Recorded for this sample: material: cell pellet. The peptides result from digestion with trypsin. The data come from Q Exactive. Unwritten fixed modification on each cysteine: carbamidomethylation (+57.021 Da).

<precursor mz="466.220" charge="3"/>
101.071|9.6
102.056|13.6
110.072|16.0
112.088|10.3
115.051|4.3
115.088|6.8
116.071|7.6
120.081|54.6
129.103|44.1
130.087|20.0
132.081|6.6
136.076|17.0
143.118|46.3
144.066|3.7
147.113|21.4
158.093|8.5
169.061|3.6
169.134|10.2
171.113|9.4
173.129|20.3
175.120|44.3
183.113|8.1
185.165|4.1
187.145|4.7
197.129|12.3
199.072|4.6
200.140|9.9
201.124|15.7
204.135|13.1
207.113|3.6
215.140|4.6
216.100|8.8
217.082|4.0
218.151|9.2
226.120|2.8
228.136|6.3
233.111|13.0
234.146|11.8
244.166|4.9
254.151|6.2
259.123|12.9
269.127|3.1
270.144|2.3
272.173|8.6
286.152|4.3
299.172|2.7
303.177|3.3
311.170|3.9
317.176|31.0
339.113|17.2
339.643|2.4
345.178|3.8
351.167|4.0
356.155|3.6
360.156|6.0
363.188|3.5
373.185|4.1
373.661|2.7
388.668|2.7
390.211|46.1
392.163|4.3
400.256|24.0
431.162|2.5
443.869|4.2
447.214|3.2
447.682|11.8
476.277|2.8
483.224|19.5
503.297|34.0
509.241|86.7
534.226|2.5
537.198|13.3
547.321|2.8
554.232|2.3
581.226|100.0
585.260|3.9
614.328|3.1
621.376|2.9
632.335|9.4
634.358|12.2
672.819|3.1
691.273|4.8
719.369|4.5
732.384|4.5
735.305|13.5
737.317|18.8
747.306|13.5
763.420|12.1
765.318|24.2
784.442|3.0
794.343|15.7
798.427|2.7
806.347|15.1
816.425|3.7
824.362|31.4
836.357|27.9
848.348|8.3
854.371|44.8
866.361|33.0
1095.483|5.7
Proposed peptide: GGITVDPSELSQR and a calcium ion in place of two protons (+37.947 Da), position not fixed by the fragments
Reliability: 0.90
Competing matches: none
Matched peaks: {"581.226": "b6", "390.211": "y3", "175.120": "y1", "503.297": "y4", "765.318": "b8", "737.317": "a8", "102.056": "immonium E", "747.306": "b8-18", "112.088": "immonium R-17", "200.140": "a3", "101.071": "immonium Q", "632.335": "y5", "158.093": "y1-17", "228.136": "b3", "719.369": "y6", "286.152": "y2-17", "115.051": "b2", "373.185": "y3-17", "585.260": "y10^2+", "311.170": "b4-18", "816.425": "y7", "303.177": "y2", "447.214": "y12^3+", "614.328": "y5-18"}